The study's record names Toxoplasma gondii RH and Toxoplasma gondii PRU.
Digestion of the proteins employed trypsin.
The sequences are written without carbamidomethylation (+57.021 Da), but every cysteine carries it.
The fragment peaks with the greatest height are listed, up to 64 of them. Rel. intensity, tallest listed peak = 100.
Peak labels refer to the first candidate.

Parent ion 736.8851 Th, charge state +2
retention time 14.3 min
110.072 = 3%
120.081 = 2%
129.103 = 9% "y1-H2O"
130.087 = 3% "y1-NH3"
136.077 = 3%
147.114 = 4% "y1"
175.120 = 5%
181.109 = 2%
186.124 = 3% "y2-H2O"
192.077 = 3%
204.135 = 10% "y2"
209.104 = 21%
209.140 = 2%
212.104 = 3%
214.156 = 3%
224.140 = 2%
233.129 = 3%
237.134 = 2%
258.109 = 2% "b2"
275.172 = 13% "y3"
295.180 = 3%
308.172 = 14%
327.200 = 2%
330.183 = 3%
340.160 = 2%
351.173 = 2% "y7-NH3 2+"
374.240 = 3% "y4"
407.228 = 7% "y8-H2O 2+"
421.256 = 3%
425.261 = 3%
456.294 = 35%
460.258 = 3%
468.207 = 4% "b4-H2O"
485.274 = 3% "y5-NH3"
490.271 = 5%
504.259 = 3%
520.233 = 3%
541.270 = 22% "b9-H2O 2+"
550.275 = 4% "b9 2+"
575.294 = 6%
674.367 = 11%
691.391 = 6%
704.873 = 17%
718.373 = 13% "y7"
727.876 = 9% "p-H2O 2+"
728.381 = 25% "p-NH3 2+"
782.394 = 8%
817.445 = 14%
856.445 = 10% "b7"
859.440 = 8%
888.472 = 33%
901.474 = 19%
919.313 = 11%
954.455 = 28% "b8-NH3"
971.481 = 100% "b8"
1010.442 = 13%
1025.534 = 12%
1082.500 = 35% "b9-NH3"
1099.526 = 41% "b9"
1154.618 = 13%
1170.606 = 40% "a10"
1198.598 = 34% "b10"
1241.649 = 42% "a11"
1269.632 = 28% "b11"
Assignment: QEIDRLTDQVAGK
Assignment confidence: probable
Formula: C61H105N19O23; Bond coverage: 8 of 12; From protein: Dynamin-like protein, putative (BN1205_058930, B9Q341); Position in protein: 135-147; Observed mass: 1471.756 Da; Order taken from the database: Q1-E2, I3-L6